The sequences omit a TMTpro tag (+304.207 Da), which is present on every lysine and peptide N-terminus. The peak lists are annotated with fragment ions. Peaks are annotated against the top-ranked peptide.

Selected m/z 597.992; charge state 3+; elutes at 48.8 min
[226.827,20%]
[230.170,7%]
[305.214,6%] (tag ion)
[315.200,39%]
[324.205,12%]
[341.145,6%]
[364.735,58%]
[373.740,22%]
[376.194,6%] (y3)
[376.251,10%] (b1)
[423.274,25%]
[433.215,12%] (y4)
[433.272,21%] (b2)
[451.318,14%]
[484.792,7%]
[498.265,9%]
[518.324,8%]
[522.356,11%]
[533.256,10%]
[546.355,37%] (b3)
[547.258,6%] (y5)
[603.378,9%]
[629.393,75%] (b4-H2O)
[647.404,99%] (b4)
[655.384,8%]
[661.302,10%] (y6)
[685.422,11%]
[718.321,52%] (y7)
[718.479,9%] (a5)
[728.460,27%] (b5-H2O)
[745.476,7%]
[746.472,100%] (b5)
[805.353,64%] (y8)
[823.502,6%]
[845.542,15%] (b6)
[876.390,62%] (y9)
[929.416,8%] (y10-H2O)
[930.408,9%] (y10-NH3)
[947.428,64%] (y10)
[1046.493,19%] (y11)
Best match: AGITVVAASGNNGSNR
Posterior probability: 99%
Mods: only the fixed ones
Calculated monoisotopic mass: 1790.9560 Da
Intensity explained: 71%
Bonds covered: 13 of 15
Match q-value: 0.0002
Source protein: Serine protease, subtilase family (Bd2269, Q6MKV8)
Measured neutral mass: 1790.954 Da
Order not shown by the fragments: S14-R16

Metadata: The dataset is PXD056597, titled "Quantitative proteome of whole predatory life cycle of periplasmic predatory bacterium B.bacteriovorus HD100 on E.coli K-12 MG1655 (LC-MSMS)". The sample material stems from Bdellovibrio bacteriovorus HD100. Sample details: strain: HD100 and K-12 MG1655; material: cell pellet; genotype: wild type; medium: Ca/HEPES buffer. Digestion: trypsin. Acquisition was done on Orbitrap Fusion Lumos.